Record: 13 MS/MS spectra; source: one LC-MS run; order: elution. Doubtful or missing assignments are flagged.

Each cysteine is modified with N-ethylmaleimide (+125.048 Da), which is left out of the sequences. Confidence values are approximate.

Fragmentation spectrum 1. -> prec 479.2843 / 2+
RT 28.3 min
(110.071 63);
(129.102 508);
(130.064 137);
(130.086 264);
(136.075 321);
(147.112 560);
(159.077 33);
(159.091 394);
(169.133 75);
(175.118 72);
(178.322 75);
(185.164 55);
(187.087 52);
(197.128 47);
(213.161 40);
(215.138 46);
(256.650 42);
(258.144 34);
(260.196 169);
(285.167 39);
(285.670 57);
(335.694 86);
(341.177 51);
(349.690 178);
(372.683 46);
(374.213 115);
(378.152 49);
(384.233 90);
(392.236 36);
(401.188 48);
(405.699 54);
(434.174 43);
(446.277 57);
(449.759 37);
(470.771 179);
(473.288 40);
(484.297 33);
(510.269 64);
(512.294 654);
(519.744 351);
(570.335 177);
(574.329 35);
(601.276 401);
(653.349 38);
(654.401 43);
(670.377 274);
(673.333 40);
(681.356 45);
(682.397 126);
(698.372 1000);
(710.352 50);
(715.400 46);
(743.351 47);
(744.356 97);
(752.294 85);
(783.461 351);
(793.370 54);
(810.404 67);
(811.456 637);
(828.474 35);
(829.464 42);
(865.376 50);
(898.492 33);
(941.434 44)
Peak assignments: 147.112 is y1 +K; 260.196 is y2 +I; 446.277 is y3 +W; 574.329 is y4 +Q; 285.167 is b2 +RQ; 384.233 is b3 +V; 512.294 is b4 +Q; 256.650 is b4²⁺; 698.372 is b5 +W; 349.690 is b5²⁺; 811.456 is b6 +I; 129.102 is y1-H2O; 130.086 is y1-NH3; 341.177 is b5-NH3²⁺; 484.297 is a4; 670.377 is a5; 783.461 is a6; 470.771 is parent-NH3²⁺; 159.091 is imm W
Proposed sequence: RQVQWIK 0.70
Precursor neutral mass: 956.554 Da

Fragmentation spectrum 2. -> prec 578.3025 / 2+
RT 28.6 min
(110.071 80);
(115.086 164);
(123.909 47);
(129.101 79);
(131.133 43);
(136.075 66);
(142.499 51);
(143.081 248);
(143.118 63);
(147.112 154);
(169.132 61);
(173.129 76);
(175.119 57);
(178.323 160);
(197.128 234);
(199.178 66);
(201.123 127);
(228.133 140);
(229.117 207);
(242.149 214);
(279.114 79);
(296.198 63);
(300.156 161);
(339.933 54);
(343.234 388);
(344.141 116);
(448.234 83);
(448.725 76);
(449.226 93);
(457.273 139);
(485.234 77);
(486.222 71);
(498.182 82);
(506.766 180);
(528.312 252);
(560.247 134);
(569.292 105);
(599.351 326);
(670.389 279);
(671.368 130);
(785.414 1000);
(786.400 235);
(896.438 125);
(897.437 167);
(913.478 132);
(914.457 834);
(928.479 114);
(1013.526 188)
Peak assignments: no ion series assigned
Proposed sequence: unknown
Precursor neutral mass: 1154.590 Da

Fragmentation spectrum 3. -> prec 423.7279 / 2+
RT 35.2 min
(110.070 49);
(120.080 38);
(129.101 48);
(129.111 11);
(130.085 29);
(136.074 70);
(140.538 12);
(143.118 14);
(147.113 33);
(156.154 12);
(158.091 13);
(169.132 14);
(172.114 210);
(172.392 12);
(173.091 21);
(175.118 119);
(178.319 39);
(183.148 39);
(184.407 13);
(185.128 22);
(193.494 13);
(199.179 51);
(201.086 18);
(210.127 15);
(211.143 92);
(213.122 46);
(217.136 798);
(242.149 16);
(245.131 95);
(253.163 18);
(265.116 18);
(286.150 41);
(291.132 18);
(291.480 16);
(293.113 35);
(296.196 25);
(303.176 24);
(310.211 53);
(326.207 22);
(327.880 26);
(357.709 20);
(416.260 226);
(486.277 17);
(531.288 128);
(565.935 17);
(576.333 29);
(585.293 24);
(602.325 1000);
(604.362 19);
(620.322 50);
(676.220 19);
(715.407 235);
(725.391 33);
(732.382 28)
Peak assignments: 175.118 is y1 +R; 303.176 is y2 +Q; 416.260 is y3 +L; 531.288 is y4 +D; 602.325 is y5 +A; 715.407 is y6 +I; 245.131 is b2 +MI; 158.091 is y1-NH3; 286.150 is y2-NH3; 585.293 is y5-NH3; 217.136 is a2; 185.128 is internal-IA; 242.149 is internal-LQ
Proposed sequence: MIADLQR 0.98
Modified residues: none; Elemental formula: C35H63N11O11S; Precursor mass error: -2.0 ppm; Precursor neutral mass: 845.441 Da

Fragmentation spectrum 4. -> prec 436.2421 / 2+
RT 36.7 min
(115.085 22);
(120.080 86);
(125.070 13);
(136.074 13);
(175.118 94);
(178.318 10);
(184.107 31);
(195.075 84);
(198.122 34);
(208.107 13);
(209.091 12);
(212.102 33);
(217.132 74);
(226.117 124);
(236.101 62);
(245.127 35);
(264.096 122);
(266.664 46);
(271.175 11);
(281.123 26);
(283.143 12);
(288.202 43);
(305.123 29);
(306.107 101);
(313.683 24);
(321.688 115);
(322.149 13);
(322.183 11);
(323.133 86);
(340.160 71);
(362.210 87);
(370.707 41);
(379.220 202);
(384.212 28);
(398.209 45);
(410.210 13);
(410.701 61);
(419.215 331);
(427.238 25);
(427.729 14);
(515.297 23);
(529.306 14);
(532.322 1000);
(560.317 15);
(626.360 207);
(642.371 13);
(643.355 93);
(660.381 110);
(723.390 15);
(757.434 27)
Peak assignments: 175.118 is y1 +R; 288.202 is y2 +L; 532.322 is y4 +PF; 266.664 is y4²⁺; 660.381 is y5 +Q; 757.434 is y6 +P; 379.220 is y6²⁺; 212.102 is b2 +NP; 340.160 is b3 +Q; 271.175 is y2-NH3; 515.297 is y4-NH3; 643.355 is y5-NH3; 322.183 is y5-NH3²⁺; 370.707 is y6-NH3²⁺; 195.075 is b2-NH3; 322.149 is b3-H2O; 323.133 is b3-NH3; 184.107 is a2; 427.238 is parent-H2O²⁺; 427.729 is parent-NH3²⁺; 198.122 is internal-PQ-CO; 217.132 is internal-PF-CO; 226.117 is internal-PQ; 245.127 is internal-PF; 120.080 is imm F
Proposed sequence: NPQPFLR 0.70
Precursor neutral mass: 870.470 Da

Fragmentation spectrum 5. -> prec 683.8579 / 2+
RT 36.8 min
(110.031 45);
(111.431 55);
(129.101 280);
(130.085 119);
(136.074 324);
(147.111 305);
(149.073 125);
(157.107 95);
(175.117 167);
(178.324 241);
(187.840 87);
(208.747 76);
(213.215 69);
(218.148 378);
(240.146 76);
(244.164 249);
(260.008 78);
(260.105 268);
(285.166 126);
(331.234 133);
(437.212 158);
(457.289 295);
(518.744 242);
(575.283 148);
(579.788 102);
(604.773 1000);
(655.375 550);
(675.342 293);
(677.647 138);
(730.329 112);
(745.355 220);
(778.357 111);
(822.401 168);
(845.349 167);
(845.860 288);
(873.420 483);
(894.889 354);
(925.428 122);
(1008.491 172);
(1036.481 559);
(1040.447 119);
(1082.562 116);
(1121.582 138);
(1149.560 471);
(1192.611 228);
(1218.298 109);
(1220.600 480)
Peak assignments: 147.111 is y1 +K; 218.148 is y2 +A; 331.234 is y3 +L; 1082.562 is y9; 285.166 is b2 +RQ; 745.355 is b6; 873.420 is b7 +Q; 437.212 is b7²⁺; 1036.481 is b8 +Y; 518.744 is b8²⁺; 1149.560 is b9 +L; 575.283 is b9²⁺; 1220.600 is b10 +A; 129.101 is y1-H2O; 130.085 is y1-NH3; 1192.611 is y10-H2O; 1008.491 is a8; 675.342 is parent-NH3²⁺; 136.074 is imm Y
Proposed sequence: RQPFSEQYLAK 0.90
Modified residues: none; Elemental formula: C62H95N17O18; Precursor mass error: -2.1 ppm; Precursor neutral mass: 1365.701 Da

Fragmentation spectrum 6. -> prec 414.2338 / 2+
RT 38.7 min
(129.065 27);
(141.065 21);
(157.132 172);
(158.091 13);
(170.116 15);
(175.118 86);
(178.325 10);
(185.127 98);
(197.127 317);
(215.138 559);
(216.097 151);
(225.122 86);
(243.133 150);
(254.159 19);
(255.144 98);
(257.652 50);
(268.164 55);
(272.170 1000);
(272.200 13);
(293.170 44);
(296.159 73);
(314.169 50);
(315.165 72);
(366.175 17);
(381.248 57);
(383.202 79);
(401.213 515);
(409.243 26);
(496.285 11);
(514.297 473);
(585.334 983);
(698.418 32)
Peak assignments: 175.118 is y1 +R; 272.170 is y2 +P; 401.213 is y3 +E; 514.297 is y4 +L; 257.652 is y4²⁺; 585.334 is y5 +A; 293.170 is y5²⁺; 698.418 is y6 +L; 243.133 is b2 +EL; 314.169 is b3 +A; 158.091 is y1-NH3; 254.159 is y2-H2O; 255.144 is y2-NH3; 383.202 is y3-H2O; 496.285 is y4-H2O; 225.122 is b2-H2O; 296.159 is b3-H2O; 409.243 is b4-H2O; 215.138 is a2; 157.132 is internal-LA-CO; 185.127 is internal-LA
Proposed sequence: ELALEPR 0.60; alternatively EIAIEPR 0.35
Leucine and isoleucine cannot be told apart here.
Precursor neutral mass: 826.453 Da

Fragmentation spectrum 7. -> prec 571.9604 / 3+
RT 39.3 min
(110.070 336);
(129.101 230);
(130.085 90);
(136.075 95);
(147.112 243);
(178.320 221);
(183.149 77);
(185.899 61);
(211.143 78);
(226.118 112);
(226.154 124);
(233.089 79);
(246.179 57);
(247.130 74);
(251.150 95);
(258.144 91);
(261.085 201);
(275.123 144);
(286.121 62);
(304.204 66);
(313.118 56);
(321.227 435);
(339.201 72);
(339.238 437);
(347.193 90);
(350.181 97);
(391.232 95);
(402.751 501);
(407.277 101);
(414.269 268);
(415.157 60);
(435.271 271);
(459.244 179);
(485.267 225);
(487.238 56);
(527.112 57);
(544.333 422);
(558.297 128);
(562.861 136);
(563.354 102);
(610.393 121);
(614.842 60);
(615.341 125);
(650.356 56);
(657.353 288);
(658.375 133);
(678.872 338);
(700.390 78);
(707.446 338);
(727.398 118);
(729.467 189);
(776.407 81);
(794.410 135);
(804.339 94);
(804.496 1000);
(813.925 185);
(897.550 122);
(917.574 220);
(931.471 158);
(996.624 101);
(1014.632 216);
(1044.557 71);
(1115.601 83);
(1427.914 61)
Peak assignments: no ion series assigned
Proposed sequence: unidentified
Precursor neutral mass: 1712.859 Da
Several fragments fit a peptide of similar m/z: KPLPPPVPAVK/2 at m/z 571.87, with 147.112 is y1; 226.154 is b2; 246.179 is y2; 339.238 is b3; 414.269 is y4; 610.393 is y6; 707.446 is y7; 729.467 is b7; 804.496 is y8; 897.550 is b9; 996.624 is b10; 1014.632 is y10

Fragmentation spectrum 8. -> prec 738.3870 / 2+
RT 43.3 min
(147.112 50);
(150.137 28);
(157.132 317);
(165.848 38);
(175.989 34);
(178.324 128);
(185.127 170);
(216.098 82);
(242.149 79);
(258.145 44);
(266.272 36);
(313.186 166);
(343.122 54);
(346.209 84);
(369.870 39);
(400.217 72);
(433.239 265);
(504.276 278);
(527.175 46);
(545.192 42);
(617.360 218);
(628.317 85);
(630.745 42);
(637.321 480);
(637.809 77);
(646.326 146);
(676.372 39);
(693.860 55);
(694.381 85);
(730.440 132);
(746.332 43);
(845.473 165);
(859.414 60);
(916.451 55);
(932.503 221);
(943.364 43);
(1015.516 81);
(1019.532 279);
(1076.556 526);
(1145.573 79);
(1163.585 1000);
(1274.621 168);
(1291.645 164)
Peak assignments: 147.112 is y1 +K; 1019.532 is y8; 1076.556 is y9 +G; 1163.585 is y10 +S; 1291.645 is y12 +GA; 646.326 is y12²⁺; 185.127 is b2 +IA; 242.149 is b3 +G; 313.186 is b4 +A; 400.217 is b5 +S; 1145.573 is y10-H2O; 1274.621 is y12-NH3; 637.321 is y12-H2O²⁺; 637.809 is y12-NH3²⁺; 157.132 is a2; 216.098 is internal-GAS; 258.145 is internal-SGI
Proposed sequence: IAGASGIWKSGDWK 0.60
Precursor neutral mass: 1474.759 Da

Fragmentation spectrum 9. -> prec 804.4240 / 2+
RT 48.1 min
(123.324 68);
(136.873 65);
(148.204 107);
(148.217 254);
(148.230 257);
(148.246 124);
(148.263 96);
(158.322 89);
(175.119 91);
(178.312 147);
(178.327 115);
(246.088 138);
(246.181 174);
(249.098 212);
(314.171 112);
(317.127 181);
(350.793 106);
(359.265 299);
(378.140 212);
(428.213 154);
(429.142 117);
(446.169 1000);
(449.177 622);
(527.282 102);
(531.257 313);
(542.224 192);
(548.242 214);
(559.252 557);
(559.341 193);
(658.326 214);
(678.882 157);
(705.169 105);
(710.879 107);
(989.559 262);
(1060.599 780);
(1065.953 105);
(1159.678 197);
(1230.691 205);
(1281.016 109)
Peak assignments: 175.119 is y1 +R; 989.559 is y9; 1060.599 is y10 +A; 249.098 is b2 +(-17.03)-QH; 378.140 is b3 +E; 449.177 is b4 +A; 548.242 is b5 +V
Proposed sequence: (-17.03)-QHEAVATTSTTPLIR 0.85
Modified residues: cyclisation to pyroglutamate on the N-terminus; Elemental formula: C69H114N20O24; Precursor mass error: +1.2 ppm; Precursor neutral mass: 1606.833 Da

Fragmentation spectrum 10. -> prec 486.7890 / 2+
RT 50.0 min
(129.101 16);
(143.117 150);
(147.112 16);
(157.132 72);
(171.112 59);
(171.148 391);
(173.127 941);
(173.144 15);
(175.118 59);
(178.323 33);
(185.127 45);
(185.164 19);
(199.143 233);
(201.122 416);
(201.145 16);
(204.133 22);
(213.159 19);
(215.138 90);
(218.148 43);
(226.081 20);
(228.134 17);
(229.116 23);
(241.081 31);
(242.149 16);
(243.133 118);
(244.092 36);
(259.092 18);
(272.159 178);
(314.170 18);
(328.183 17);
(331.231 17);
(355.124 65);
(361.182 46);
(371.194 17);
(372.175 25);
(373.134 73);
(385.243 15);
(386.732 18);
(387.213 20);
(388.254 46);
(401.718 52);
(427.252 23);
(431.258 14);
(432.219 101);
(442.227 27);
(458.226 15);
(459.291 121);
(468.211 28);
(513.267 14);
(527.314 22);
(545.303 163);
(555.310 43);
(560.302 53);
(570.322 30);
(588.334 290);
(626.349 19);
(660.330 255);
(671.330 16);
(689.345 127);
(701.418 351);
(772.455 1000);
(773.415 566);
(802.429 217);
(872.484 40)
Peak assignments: 147.112 is y1 +K; 218.148 is y2 +A; 331.231 is y3 +L; 388.254 is y4 +G; 459.291 is y5 +A; 588.334 is y6 +E; 701.418 is y7 +L; 772.455 is y8 +A; 386.732 is y8²⁺; 201.122 is b2 +SL; 272.159 is b3 +A; 385.243 is b4 +L; 129.101 is y1-H2O; 570.322 is y6-H2O; 173.127 is a2; 143.117 is internal-GL-CO; 157.132 is internal-LA-CO; 171.112 is internal-GL; 185.127 is internal-LA; 215.138 is internal-LE-CO; 242.149 is internal-AGL; 243.133 is internal-LE; 314.170 is internal-ALE; 371.194 is internal-LEAG
Proposed sequence: SLALEAGLAK 0.99
Modified residues: none; Elemental formula: C43H77N11O14; Precursor mass error: -1.7 ppm; Precursor neutral mass: 971.563 Da
Apparently also in the isolation window: VVIDLAADR/2 at m/z 486.28, with 175.118 is y1; 199.143 is b2; 361.182 is y3; 427.252 is b4; 432.219 is y4; 545.303 is y5; 660.330 is y6; 773.415 is y7; 872.484 is y8

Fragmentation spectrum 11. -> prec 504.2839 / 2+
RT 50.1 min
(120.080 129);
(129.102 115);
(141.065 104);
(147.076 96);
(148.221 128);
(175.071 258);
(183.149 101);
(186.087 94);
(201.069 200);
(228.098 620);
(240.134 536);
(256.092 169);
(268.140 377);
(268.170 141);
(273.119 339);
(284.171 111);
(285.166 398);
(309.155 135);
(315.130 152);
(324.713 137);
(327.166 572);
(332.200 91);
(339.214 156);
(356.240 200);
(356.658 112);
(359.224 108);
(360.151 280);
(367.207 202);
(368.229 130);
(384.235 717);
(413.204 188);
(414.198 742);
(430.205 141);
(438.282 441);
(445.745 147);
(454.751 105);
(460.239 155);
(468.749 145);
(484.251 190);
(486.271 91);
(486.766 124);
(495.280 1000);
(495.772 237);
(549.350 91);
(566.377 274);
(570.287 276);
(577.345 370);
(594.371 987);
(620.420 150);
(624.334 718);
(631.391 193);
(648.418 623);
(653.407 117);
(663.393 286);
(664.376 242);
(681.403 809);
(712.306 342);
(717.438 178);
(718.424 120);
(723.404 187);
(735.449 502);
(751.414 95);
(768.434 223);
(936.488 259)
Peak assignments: no ion series assigned
Proposed sequence: unidentified
Precursor neutral mass: 1006.553 Da

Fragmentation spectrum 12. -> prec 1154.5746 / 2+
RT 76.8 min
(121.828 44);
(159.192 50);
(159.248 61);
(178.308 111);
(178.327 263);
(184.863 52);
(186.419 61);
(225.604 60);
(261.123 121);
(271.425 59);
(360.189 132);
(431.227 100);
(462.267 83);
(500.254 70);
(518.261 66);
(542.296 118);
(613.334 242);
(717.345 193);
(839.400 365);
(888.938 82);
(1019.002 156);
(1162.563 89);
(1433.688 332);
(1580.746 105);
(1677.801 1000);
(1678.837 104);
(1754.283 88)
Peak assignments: 462.267 is y4; 1162.563 is y12; 1433.688 is y15 +PSS; 717.345 is y15²⁺; 1580.746 is y16 +F; 1677.801 is y17 +P; 839.400 is y17²⁺; 888.938 is y18²⁺ +V; 1019.002 is y20²⁺ +PY; 613.334 is b6-H2O; 261.123 is internal-PY; 360.189 is internal-PYV
Proposed sequence: ASLPYVPFPSSPSAATSADSLSR 0.90
Modified residues: none; Elemental formula: C102H158N26O35; Precursor mass error: -1.6 ppm; Precursor neutral mass: 2307.135 Da

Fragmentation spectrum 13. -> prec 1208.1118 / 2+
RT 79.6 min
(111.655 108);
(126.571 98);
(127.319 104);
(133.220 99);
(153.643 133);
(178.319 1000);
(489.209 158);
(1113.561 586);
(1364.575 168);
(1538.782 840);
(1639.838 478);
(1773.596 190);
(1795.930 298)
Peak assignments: 1113.561 is y10; 1538.782 is y14; 1639.838 is y15 +T; 1795.930 is y17 +GV; 489.209 is b5-H2O
Proposed sequence: TYNGAIGVTPSLQPCGTVLEAAK 0.60
Precursor neutral mass: 2414.209 Da

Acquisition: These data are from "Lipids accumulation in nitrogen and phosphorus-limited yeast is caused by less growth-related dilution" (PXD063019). Species in the dataset: Yarrowia lipolytica and Rhodotorula toruloides. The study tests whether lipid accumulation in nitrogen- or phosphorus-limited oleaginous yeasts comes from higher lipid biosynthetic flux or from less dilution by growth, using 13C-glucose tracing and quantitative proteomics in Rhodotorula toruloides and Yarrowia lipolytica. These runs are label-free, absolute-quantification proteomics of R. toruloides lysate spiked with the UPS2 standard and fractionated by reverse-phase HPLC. Sample details: strain: IFO0880; material: cells; method: label-free data-dependent acquisition, Orbitrap Fusion Lumos. enzyme=trypsin. Fragment ions were generated by HCD.